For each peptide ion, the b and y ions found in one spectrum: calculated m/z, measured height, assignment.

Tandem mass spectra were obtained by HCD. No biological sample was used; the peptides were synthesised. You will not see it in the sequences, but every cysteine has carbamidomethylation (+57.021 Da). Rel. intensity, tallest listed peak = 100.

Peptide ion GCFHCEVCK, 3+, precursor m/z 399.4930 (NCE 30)
[147.113, 22] (y1)
[218.059, 19] (b2)
[307.143, 59] (y2)
[348.146, 4] (y5++)
[406.212, 23] (y3)
[416.676, 100] (y6++)
[490.210, 47] (y7++)
[535.254, 13] (y4)
[570.225, 5] (y8++)
[695.285, 72] (y5)
[791.260, 2] (b6)
[832.344, 9] (y6)

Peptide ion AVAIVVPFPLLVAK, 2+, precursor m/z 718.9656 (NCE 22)
[171.113, 6] (b2)
[218.150, 2] (y2)
[242.150, 23] (b3)
[355.234, 28] (b4)
[442.784, 4] (y8++)
[454.302, 38] (b5)
[492.318, 3] (y9++)
[553.371, 18] (b6)
[640.439, 3] (y6)
[787.508, 2] (y7)
[884.560, 100] (y8)
[983.629, 45] (y9)
[1082.697, 41] (y10)
[1195.781, 6] (y11)
[1266.818, 5] (y12)

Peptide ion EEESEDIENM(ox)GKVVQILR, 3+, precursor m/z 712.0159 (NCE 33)
[175.119, 41] (y1)
[259.092, 53] (b2)
[288.203, 24] (y2)
[388.135, 8] (b3)
[401.287, 26] (y3)
[428.292, 3] (y7++)
[456.803, 9] (y8++)
[475.167, 3] (b4)
[529.346, 61] (y4)
[530.321, 27] (y9++)
[587.342, 62] (y10++)
[628.414, 89] (y5)
[651.864, 82] (y11++)
[708.406, 68] (y12++)
[727.482, 100] (y6)
[765.919, 88] (y13++)
[830.440, 35] (y14++)
[855.577, 16] (y7)
[873.956, 57] (y15++)
[912.599, 76] (y8)
[938.478, 26] (y16++)
[1002.999, 3] (y17++)
[1059.634, 11] (y9)
[1173.677, 16] (y10)
[1302.720, 15] (y11)

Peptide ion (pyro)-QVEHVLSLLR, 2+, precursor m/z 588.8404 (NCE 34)
[175.119, 21] (y1)
[211.108, 3] (b2)
[288.203, 6] (y2)
[401.287, 7] (y3)
[419.269, 40] (y7++)
[477.209, 73] (b4)
[483.790, 6] (y8++)
[488.319, 40] (y4)
[576.278, 29] (b5)
[601.403, 100] (y5)
[689.362, 9] (b6)
[700.472, 56] (y6)
[776.394, 3] (b7)
[837.531, 9] (y7)
[966.573, 2] (y8)

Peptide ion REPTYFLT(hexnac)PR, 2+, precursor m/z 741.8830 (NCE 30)
[175.119, 12] (y1)
[272.172, 18] (y2)
[286.151, 77] (b2)
[576.299, 3] (y3)
[599.311, 4] (y8++)
[794.383, 10] (b6)
[836.451, 5] (y5)
[907.467, 10] (b7)
[999.515, 8] (y6)
[1197.615, 100] (y8)
[1308.647, 5] (b9)
[1326.658, 51] (y9)

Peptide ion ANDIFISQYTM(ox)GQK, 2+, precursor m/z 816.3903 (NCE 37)
[147.113, 5] (y1)
[186.087, 29] (b2)
[275.171, 2] (y2)
[301.114, 100] (b3)
[332.193, 16] (y3)
[414.198, 8] (b4)
[479.228, 10] (y4)
[561.267, 4] (b5)
[580.276, 10] (y5)
[743.339, 5] (y6)
[871.398, 2] (y7)
[958.430, 15] (y8)
[1071.514, 5] (y9)
[1218.582, 5] (y10)

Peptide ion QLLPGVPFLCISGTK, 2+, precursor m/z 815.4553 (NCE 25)
[242.150, 33] (b2)
[355.234, 53] (b3)
[392.214, 1] (y4)
[511.771, 3] (y9++)
[608.377, 13] (b6)
[638.342, 38] (y12++)
[665.329, 2] (y6)
[694.884, 23] (y13++)
[1022.534, 57] (y9)
[1121.602, 1] (y10)
[1178.624, 4] (y11)
[1275.677, 100] (y12)
[1388.761, 8] (y13)

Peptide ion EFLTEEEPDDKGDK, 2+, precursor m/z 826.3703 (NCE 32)
[147.113, 6] (y1)
[262.140, 4] (y2)
[277.118, 81] (b2)
[319.161, 18] (y3)
[390.202, 14] (b3)
[447.256, 29] (y4)
[491.250, 9] (b4)
[562.283, 21] (y5)
[581.249, 6] (y10++)
[620.293, 3] (b5)
[631.773, 25] (y11++)
[677.310, 5] (y6)
[688.315, 26] (y12++)
[749.335, 4] (b6)
[761.849, 5] (y13++)
[774.363, 100] (y7)
[878.378, 4] (b7)
[903.405, 32] (y8)
[1032.448, 38] (y9)
[1161.491, 40] (y10)
[1262.538, 69] (y11)
[1375.622, 19] (y12)

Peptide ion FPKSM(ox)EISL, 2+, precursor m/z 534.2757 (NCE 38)
[132.102, 74] (y1)
[219.134, 100] (y2)
[245.128, 15] (b2)
[304.149, 5] (b5++)
[368.670, 9] (b6++)
[373.223, 14] (b3)
[460.255, 9] (b4)
[461.261, 2] (y4)
[468.728, 1] (b8++)
[607.291, 13] (b5)
[608.296, 4] (y5)
[736.333, 61] (b6)
[849.417, 11] (b7)
[920.476, 4] (y8)
[936.450, 3] (b8)